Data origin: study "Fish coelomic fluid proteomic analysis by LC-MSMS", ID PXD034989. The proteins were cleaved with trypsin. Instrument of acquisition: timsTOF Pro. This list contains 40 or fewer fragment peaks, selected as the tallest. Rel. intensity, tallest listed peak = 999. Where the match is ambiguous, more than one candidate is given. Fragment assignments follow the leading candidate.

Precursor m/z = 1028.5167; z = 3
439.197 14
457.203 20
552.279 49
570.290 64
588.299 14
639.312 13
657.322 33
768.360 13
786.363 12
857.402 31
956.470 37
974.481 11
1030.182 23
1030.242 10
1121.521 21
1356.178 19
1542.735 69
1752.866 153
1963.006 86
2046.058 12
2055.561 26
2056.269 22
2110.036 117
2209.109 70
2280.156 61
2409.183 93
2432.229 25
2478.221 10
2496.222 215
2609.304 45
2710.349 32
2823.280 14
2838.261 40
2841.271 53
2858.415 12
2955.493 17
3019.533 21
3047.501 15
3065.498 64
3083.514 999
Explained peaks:
457.203,b4-H2O
570.290,b5-H2O
588.299,b5
657.322,b6-H2O
786.363,b7-H2O
857.402,b8-H2O
956.470,b9-H2O
974.481,b9
1121.521,b10
1542.735,y14
1752.866,y16
1963.006,y18
2046.058,b19-CH4SO
2110.036,b19
2209.109,y20
2280.156,y21
2409.183,b22
2432.229,y23-CH4SO
2478.221,y23-H2O
2496.222,y23
2710.349,y25
3083.514,prec
Possible sequences:
#1 EPFTLSEAVM[Oxidation]PIPLPERGEDLAEAAQEK	highly likely, 90%
Mods: oxidation on M10
Elemental formula: C135H215N33O47S
Calculated monoisotopic mass: 3082.5169 Da
Error: +3.7 ppm
Share of listed intensity explained: 82%
Bond coverage: 10 of 27
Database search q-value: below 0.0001